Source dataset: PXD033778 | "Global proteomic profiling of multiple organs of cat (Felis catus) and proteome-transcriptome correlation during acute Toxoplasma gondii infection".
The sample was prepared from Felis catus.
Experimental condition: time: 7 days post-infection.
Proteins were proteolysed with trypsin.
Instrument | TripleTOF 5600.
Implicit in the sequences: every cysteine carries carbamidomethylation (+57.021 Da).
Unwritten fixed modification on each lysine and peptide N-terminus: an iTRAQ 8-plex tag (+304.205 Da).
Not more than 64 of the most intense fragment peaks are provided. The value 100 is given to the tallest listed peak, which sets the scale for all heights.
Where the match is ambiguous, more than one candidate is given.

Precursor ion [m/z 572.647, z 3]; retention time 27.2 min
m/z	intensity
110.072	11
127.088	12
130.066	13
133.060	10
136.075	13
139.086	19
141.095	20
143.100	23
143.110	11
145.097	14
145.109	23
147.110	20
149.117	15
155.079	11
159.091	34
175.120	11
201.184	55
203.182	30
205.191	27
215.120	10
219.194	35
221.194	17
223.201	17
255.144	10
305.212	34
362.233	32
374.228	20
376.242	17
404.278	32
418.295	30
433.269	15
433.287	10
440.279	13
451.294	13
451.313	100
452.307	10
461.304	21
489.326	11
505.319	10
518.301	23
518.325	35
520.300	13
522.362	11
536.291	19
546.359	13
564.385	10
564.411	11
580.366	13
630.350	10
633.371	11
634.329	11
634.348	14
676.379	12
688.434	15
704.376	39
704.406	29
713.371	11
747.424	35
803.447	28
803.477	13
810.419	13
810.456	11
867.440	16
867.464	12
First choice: GVGLGPGPM(+15.99)GLMGPR
Estimated probability: 80%
Alternatives: GVGLGPGPMGLM(+15.99)GPR (prob. 5%)
Protein: Fibrillar collagen NC1 domain-containing protein (COL1A2, A0ABI7WFR3)
What each peak is (best match): y1 at 175.12; y2-NH3 at 255.14; cleaved tag at 305.21; b1 at 362.23; b2 at 461.30; b3 at 518.33; y6 at 630.35; b5 at 688.43